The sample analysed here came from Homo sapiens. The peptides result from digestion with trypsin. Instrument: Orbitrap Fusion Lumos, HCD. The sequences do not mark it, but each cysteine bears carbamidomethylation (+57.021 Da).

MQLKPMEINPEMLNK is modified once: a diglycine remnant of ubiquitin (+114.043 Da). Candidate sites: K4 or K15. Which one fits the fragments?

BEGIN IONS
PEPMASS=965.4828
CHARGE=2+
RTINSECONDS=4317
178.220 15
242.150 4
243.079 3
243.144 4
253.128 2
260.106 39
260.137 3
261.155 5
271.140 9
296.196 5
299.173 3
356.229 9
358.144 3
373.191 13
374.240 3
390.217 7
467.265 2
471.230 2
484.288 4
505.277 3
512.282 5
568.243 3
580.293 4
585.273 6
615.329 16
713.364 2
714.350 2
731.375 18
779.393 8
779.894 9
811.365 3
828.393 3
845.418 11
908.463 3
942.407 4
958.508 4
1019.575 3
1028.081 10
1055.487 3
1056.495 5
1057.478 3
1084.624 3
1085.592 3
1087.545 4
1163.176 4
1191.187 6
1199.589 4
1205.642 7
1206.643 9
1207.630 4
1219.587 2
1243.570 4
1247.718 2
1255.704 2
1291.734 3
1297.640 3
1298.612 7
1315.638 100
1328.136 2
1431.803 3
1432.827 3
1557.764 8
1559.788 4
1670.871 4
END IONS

b4 at 615.329, y6 at 731.375 and y11 at 1315.638 will fit K4 but will not fit K15. Assigned site K4: MQLK(gg)PMEINPEMLNK.

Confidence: very high, 99%
Explained peaks: [(242.150, "internal QL"), (243.079, "b2-NH3"), (243.144, "y2-H2O"), (260.106, "b2"), (261.155, "y2"), (356.229, "y3-H2O"), (358.144, "internal PME"), (373.191, "b3"), (374.240, "y3"), (471.230, "internal PMEI"), (484.288, "internal QLK(gg)"), (505.277, "y4"), (585.273, "internal PMEIN"), (615.329, "b4"), (713.364, "y6-H2O"), (714.350, "y6-NH3"), (731.375, "y6"), (779.393, "y12^2+"), (779.894, "y12^2+ M+1"), (828.393, "y7-NH3"), (845.418, "y7"), (958.508, "y8"), (1087.545, "y9"), (1199.589, "b9"), (1297.640, "y11-H2O"), (1298.612, "y11-NH3"), (1315.638, "y11"), (1557.764, "y12"), (1670.871, "y13")]